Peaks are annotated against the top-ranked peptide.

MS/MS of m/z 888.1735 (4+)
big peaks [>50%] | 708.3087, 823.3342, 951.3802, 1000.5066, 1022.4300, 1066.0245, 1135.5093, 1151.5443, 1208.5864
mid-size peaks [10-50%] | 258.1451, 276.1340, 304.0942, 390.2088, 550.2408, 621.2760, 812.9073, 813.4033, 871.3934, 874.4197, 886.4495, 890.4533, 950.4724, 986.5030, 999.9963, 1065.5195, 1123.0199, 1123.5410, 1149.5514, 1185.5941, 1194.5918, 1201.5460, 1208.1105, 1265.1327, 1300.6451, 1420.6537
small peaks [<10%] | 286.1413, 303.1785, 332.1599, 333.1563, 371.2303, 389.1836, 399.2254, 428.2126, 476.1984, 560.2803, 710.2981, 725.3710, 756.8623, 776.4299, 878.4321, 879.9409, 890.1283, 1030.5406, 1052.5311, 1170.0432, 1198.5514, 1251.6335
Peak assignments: {"303.18": "y2", "390.21": "y3", "550.24": "y4", "621.28": "y5", "708.31": "y6", "823.33": "y7", "951.38": "y8", "476.20": "y8^2", "1022.43": "y9", "1135.51": "y10", "1420.65": "y13", "871.39": "b8", "812.91": "b14^2", "886.45": "b15^2", "950.47": "b16^2", "1000.00": "b17^2", "1065.52": "b18^2", "1123.02": "b19^2", "1151.54": "b20^2", "1208.11": "b21^2", "276.13": "FQ internal", "286.14": "N[+0.9840]GI internal", "304.09": "MN[+0.9840]G internal", "399.23": "N[+0.9840]GIL internal", "428.21": "LAQD internal", "813.40": "b14^2 M+1", "1000.51": "b17^2 M+1", "1066.02": "b18^2 M+1"}
Candidate sequences:
- GGEDLRQDQRVEQLFQVMN[+0.9840]GILAQDSAC[+57.0215]SQR	0.98
Formula: C145H237N47O53S2; Error: -2.5 ppm; Backbone bonds with an ion: 17 of 30; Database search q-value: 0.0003; Taxon: Homo sapiens; Precursor neutral mass: 3548.665 Da; Order taken from the database: G1-D8, Q9-L14, Q30-R31

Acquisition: Sample organism: Homo sapiens. Recorded for this sample: strain: M9-ENL1; material: cell lysate; extract: neutravidin pull-down with biotinylated micheliolide probe. Protein digestion was performed with trypsin. Instrument used: Q Exactive Plus. Fragmentation used: HCD.